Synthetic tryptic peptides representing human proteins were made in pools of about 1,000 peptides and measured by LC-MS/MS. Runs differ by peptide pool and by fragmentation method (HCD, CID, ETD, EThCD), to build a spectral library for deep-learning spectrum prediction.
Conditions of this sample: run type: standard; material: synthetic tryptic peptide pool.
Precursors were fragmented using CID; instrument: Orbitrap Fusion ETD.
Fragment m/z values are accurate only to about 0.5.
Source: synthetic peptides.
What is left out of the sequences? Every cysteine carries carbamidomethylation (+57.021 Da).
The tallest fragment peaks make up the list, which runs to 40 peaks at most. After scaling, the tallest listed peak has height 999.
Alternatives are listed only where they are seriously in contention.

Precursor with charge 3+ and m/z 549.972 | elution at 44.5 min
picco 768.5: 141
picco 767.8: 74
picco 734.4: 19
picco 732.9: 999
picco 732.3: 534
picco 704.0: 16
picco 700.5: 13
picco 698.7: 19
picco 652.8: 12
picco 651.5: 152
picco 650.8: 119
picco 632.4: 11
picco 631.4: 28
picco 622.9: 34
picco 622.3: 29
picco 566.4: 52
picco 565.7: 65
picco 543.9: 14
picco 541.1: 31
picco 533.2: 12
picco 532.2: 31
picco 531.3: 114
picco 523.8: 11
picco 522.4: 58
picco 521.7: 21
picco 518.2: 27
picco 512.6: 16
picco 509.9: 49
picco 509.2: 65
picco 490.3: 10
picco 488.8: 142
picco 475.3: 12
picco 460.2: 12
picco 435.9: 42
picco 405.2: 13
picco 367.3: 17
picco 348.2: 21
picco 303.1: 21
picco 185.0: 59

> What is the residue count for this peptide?
14 amino acid residues.

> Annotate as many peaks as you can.
522.4 y4
435.9 y7^2 +HPN
509.2 y8^2 +F
565.7 y9^2 +L
622.3 y10^2 +L
650.8 y11^2 +G
732.3 y12^2 +Y
488.8 y12^3
767.8 y13^2 +A
185.0 b2 +IA
348.2 b3 +Y
518.2 b5 +GL
631.4 b6 +L
632.4 b6 13C

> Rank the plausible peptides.
IAYGLLFHPNAYLR
Confidence: 99%

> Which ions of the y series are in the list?
y4, y7, y8, y9, y10, y11, y12 and y13.

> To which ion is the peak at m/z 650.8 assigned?
m/z 650.8 corresponds to y11^2, i.e. the last 11 residues (GLLFHPNAYLR), charge 2+.

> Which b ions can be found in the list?
b2, b3, b5 and b6.